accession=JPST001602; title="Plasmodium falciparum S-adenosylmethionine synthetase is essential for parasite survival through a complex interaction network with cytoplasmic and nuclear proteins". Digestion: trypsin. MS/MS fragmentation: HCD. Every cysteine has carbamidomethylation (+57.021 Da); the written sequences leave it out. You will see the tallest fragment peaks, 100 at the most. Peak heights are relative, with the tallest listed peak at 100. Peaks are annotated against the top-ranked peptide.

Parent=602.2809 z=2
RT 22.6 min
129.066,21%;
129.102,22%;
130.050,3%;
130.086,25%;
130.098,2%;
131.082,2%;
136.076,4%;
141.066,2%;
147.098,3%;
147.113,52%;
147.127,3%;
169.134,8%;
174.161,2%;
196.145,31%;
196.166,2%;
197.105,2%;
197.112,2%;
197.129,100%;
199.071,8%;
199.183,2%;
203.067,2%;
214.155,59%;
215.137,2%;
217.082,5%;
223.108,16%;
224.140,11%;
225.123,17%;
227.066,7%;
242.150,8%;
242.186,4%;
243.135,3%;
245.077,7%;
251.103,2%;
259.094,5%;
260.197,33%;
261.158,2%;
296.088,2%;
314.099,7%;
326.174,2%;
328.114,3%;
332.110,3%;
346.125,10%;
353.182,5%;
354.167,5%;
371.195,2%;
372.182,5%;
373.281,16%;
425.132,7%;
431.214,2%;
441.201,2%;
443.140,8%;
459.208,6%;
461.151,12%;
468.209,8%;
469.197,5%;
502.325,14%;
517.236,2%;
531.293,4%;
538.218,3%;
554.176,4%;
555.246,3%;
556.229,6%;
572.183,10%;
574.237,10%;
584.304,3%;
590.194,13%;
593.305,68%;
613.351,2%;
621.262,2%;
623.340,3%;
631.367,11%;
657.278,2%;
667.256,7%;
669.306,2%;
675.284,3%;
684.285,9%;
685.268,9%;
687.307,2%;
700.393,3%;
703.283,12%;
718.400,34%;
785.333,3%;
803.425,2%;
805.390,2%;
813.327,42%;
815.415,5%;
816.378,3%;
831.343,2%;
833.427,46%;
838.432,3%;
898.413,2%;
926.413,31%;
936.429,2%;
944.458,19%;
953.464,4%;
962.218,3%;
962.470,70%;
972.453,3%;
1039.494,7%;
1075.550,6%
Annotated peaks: y1+ +K 147.11; y5+ 623.34; y7+ +SQ 838.43; y8+ +D 953.46; b2+ +SY 251.10; y1-H2O+ 129.10; y1-NH3+ 130.09; y8-NH3+ 936.43; a2+ 223.11; imm. Y 136.08
Rank 1: SYDSQFIDTK - 50%
Looks chimeric with: QIEDSEEIIK, charge 2, m/z 602.31; its peaks: b2+ 242.15; y2+ 260.20; b3+ 371.20; y3+ 373.28; y4+ 502.33; y5+ 631.37; y6+ 718.40; b7+ 831.34; y7+ 833.43; y8+ 962.47; y9+ 1075.55